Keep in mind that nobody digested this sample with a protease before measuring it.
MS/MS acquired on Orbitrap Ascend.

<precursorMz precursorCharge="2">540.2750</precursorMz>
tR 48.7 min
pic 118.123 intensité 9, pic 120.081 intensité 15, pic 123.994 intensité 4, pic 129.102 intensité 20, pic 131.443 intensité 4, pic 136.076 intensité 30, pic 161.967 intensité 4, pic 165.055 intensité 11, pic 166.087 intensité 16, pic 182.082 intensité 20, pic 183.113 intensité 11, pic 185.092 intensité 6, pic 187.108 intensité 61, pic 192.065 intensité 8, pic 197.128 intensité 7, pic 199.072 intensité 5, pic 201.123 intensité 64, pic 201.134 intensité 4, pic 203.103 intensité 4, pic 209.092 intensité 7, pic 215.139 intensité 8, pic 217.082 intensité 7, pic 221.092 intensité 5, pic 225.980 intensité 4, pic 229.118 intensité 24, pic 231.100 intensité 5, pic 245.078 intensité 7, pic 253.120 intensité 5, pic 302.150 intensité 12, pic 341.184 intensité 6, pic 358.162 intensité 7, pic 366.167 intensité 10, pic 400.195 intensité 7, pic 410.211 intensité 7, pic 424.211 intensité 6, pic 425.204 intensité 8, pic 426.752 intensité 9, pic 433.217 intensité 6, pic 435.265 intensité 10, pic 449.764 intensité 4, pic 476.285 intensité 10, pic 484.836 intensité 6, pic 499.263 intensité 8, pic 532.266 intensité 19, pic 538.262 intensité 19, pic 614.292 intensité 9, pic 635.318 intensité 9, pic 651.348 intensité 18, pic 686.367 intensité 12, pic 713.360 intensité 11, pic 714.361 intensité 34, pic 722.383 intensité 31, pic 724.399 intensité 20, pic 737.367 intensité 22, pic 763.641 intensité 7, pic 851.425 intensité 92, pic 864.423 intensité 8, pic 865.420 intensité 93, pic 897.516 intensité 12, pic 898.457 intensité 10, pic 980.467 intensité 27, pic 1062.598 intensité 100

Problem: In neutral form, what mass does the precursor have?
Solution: 1078.535 Da, found by subtracting 1.00728 from the m/z and multiplying the difference by 2.

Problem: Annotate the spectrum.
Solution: 182.08 (y1); 253.12 (y2); 538.26 (y4); 651.35 (y5); 722.38 (y6); 851.43 (y7); 980.47 (y8); 229.12 (b2); 358.16 (b3); 898.46 (b8); 201.12 (a2); 136.08 (immonium Y)

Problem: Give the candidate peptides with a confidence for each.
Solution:
  VEEALERAY	almost certain

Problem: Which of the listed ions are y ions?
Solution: y1, y2, y4, y5, y6, y7 and y8.

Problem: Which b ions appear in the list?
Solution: b2, b3 and b8.

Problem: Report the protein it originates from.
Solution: USP6 N-terminal-like protein (USP6NL, Q92738), residues 565 to 573.